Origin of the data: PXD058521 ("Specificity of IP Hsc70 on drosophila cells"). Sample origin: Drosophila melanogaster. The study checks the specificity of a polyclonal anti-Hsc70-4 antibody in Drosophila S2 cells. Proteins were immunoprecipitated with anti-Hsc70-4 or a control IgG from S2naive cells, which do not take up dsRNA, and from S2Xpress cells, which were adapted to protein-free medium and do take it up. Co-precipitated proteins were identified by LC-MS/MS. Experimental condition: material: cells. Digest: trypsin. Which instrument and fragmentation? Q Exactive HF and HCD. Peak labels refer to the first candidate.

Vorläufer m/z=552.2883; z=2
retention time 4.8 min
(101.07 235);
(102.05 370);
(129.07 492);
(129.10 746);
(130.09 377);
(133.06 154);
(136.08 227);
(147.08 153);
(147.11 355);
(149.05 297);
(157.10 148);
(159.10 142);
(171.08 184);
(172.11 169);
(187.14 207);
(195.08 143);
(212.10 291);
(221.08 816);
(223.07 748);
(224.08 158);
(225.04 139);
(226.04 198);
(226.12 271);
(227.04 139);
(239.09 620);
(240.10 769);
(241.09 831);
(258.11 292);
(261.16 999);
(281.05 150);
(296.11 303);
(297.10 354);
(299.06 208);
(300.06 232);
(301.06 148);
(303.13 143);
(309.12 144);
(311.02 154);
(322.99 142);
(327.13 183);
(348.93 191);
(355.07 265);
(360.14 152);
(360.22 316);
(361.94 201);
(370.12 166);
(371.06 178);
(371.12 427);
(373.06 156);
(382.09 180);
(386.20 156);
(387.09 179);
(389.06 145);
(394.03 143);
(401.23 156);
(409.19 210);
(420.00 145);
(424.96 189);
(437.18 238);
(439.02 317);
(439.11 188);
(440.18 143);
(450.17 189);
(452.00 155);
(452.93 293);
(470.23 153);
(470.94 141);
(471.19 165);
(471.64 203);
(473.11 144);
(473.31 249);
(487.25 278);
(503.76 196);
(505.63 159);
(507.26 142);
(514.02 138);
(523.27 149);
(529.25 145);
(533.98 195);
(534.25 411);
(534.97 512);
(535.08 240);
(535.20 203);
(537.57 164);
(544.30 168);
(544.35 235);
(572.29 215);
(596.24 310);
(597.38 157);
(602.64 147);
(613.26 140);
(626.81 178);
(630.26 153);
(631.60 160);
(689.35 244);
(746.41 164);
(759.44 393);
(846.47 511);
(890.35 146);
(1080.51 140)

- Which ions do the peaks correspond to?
  147.11 -> y1+, 261.16 -> y2+, 360.22 -> y3+, 473.31 -> y4+, 544.35 -> y5+, 759.44 -> y7+, 846.47 -> y8+, 258.11 -> b2+, 129.10 -> y1-H2O+, 130.09 -> y1-NH3+, 240.10 -> b2-H2O+, 327.13 -> b3-H2O+, 613.26 -> b6-H2O+, 102.05 -> a1+, 303.13 -> internal STN, 101.07 -> Imm-Q

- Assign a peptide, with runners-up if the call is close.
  {"EQSTNALVNK": 0.99}

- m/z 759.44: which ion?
  The m/z 759.44 peak is y7+, meaning the last 7 residues (TNALVNK), charge 1+.

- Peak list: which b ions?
  b2.

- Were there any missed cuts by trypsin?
  No missed cleavages.